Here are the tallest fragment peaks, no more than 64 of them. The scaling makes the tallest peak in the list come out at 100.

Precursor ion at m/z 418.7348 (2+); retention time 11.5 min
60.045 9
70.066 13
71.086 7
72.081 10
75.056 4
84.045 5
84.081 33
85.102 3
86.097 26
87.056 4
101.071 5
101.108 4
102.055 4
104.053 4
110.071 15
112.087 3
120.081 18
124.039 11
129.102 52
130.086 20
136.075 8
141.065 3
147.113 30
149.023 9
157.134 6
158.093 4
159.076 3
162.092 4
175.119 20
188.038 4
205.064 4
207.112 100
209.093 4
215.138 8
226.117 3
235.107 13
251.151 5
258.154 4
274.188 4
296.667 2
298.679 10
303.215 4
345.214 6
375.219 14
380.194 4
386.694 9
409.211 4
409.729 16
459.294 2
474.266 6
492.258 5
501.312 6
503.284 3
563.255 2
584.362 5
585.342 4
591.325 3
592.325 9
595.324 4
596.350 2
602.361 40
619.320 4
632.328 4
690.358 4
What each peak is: a1 at 60.045, imm. P at 70.066, imm. K-NH3 at 84.081, imm. K at 101.108, imm. R-NH3 at 112.087, imm. F at 120.081, y1-H2O at 129.102, y1-NH3 at 130.086, y1 at 147.113, a2 at 207.112, b2 at 235.107, internal TR at 258.154, y3 at 345.214, y6^2 at 375.219, precursor-H2O^2 at 409.729, b4 at 492.258, y4 at 501.312, y5-NH3 at 585.342, y5 at 602.361, b6 at 690.358
Best hit: SFTRPTK
P(correct): 0.99
PTMs: none
Elemental formula: C37H61N11O11
Calculated monoisotopic mass: 835.4552 Da
Error: -0.2 ppm
Bonds covered: 5 of 6
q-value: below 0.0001
Neutral mass: 835.455 Da

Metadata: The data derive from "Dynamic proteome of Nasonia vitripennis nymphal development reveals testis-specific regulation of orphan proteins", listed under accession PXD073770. This sample is of Nasonia vitripennis origin. Protease for the digest: trypsin. The measurements were made on Q Exactive HF.